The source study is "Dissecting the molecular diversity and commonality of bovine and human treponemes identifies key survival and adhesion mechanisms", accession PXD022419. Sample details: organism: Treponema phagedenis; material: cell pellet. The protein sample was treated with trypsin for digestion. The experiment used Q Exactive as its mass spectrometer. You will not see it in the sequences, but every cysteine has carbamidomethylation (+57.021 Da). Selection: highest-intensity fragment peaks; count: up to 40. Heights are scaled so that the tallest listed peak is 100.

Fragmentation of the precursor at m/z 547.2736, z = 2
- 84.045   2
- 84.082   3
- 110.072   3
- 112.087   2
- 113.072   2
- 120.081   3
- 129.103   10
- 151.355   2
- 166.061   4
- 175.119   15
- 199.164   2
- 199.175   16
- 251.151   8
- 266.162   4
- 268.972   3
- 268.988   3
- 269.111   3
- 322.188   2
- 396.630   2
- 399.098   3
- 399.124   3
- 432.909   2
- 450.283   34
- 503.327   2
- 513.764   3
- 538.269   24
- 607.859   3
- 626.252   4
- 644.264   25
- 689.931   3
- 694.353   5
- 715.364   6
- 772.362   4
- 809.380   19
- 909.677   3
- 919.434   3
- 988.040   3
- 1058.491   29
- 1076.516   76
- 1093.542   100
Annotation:
- y1 +R, 175.119
- y2 +F, 322.188
- y3 +K, 450.283
- y5 +ED, 694.353
- y6 +D, 809.380
- b5, 644.264
- b6 +K, 772.362
- b7 +F, 919.434
- b5-H2O, 626.252
- parent-H2O 2+, 538.269
- parent, 1093.542
- E-H2O immonium, 84.045
- K-NH3 immonium, 84.082
- R-NH3 immonium, 112.087
- F immonium, 120.081
Best hit: QRDEDKFR
Estimated probability: 0.99
PTMs: none
Error: +1.3 ppm
Intensity explained: 55%
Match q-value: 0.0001
Observed mass: 1092.533 Da